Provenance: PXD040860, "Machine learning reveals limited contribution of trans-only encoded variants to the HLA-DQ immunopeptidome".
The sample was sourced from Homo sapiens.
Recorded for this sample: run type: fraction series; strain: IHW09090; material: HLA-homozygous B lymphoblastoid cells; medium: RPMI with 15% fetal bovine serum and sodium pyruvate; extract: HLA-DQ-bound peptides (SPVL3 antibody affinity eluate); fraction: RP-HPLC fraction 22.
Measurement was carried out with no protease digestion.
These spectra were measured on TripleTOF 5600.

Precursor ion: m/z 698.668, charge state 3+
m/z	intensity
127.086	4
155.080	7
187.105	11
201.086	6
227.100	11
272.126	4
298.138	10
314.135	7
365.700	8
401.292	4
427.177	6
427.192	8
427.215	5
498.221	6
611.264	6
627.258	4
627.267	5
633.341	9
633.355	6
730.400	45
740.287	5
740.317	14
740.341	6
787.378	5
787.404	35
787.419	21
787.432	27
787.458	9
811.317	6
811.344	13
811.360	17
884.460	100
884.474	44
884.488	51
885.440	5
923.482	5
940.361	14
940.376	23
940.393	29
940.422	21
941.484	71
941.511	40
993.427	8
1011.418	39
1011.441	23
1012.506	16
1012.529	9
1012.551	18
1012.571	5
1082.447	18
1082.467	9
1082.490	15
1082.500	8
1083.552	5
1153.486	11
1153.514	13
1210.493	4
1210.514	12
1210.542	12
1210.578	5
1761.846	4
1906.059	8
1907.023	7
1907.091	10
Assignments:
y3 +RLL	401.292
y5 +CE	633.341
y6 +P	730.400
y6^2	365.700
y7 +G	787.419
y8 +P	884.460
y9 +G	941.484
y10 +A	1012.529
y11 +A	1083.552
b3 +SPE	314.135
b6 +PEA	611.264
b7 +E	740.317
b8 +A	811.344
b9 +E	940.393
b10 +A	1011.418
b11 +A	1082.467
b12 +A	1153.514
b13 +G	1210.514
y9-H2O	923.482
b10-H2O	993.427
internal GP-CO	127.086
internal GP	155.080
internal EA	201.086
internal AEA	272.126
internal PEA	298.138
internal PEAEA	498.221
internal PEAEAE	627.267
Suggested sequence: SPEPEAEAEAAAGPGPCERLL - 99%
Modified residues: none
Formula: C88H140N24O33S
Monoisotopic mass: 2092.9735 Da
Intensity explained: 47%
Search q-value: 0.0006
Organism: Homo sapiens
Measured neutral mass: 2092.982 Da
Order not shown by the fragments: S1-E3, P4-A6, C17-E18, R19-L21